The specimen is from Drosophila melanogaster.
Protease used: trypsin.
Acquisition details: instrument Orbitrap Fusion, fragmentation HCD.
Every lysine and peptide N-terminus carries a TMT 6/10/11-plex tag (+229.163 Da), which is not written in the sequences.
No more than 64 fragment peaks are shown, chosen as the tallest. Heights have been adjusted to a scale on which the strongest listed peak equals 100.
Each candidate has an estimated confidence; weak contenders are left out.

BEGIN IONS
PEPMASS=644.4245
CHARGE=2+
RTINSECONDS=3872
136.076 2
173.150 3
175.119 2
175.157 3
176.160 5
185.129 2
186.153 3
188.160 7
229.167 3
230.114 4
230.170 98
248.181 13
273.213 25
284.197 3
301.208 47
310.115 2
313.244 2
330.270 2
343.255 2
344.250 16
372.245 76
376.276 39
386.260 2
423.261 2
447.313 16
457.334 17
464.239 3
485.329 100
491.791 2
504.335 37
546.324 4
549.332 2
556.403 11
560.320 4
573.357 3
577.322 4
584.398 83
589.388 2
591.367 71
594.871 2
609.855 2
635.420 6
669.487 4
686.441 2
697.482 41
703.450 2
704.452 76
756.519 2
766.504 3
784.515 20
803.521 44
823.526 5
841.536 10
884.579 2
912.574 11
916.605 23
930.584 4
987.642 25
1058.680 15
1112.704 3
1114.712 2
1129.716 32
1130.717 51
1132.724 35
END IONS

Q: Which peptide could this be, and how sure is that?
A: AALVLSGAK [99%]

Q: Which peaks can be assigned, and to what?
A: 376.28 y1+ | 447.31 y2+ | 504.34 y3+ | 591.37 y4+ | 704.45 y5+ | 803.52 y6+ | 916.61 y7+ | 987.64 y8+ | 301.21 b1+ | 372.25 b2+ | 485.33 b3+ | 584.40 b4+ | 697.48 b5+ | 784.52 b6+ | 841.54 b7+ | 912.57 b8+ | 573.36 y4-H2O+ | 686.44 y5-H2O+ | 766.50 b6-H2O+ | 823.53 b7-H2O+ | 273.21 a1+ | 344.25 a2+ | 457.33 a3+ | 556.40 a4+ | 669.49 a5+ | 756.52 a6+ | 884.58 a8+ | 635.42 precursor-H2O++ | 185.13 AL internal | 284.20 ALV internal | 230.17 cleaved tag

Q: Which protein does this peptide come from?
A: CG8768 protein (CG8768, E1UIK7), residues 265 to 273; number of other genes with the same peptide: 1.

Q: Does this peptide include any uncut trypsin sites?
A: No missed sites.

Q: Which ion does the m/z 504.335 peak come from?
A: Ion: y3+. m/z: 504.335. Corresponds to the last 3 residues (GAK), charge 1+.